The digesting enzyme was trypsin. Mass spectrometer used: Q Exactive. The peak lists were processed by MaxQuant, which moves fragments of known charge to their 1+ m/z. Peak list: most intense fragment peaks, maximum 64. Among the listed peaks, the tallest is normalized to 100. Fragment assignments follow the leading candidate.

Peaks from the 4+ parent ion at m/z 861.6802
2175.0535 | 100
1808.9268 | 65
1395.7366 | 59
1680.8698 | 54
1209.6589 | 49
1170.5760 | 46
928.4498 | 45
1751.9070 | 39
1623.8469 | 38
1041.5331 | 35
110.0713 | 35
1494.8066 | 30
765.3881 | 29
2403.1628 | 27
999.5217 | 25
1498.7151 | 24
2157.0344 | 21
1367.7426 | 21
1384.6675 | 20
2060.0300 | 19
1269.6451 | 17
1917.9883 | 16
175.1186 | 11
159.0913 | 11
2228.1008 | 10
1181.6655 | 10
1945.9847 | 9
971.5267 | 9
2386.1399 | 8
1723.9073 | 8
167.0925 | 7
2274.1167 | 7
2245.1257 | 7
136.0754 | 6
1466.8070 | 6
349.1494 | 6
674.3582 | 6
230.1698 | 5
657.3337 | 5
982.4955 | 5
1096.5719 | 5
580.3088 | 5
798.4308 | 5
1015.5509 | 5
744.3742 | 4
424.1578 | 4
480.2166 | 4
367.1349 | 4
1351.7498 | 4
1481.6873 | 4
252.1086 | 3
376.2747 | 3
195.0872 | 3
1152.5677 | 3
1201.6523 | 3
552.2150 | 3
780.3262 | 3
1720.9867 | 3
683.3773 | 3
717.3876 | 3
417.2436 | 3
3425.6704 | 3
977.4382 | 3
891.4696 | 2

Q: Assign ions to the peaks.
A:
m/z 175.1186: y1
m/z 417.2436: y3
m/z 580.3088: y4
m/z 765.3881: y6
m/z 928.4498: y7
m/z 1041.5331: y8
m/z 1170.5760: y9
m/z 1269.6451: y10
m/z 1384.6675: y11
m/z 1498.7151: y12
m/z 674.3582: b3
m/z 999.5217: b6
m/z 1096.5719: b7
m/z 1209.6589: b8
m/z 1395.7366: b9
m/z 1494.8066: b10
m/z 1623.8469: b11
m/z 1680.8698: b12
m/z 1751.9070: b13
m/z 1808.9268: b14
m/z 1945.9847: b15
m/z 2060.0300: b16
m/z 2175.0535: b17
m/z 2274.1167: b18
m/z 2403.1628: b19
m/z 1152.5677: y9-H2O
m/z 1481.6873: y12-NH3
m/z 657.3337: b3-NH3
m/z 982.4955: b6-NH3
m/z 2157.0344: b17-H2O
m/z 2386.1399: b19-NH3
m/z 971.5267: a6
m/z 1181.6655: a8
m/z 1367.7426: a9
m/z 1466.8070: a10
m/z 1723.9073: a13
m/z 1917.9883: a15
m/z 167.0925: int GH-CO
m/z 195.0872: int GH
m/z 252.1086: int HN
m/z 349.1494: int YGQ
m/z 367.1349: int HND
m/z 424.1578: int GHND
m/z 110.0713: immonium H
m/z 136.0754: immonium Y
m/z 159.0913: immonium W
m/z 230.1698: intact tag

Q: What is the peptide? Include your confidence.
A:
* [+229.1629]-C[+57.0215]QRPVEPLWVEGAGHNDVELYGQYLER - 0.99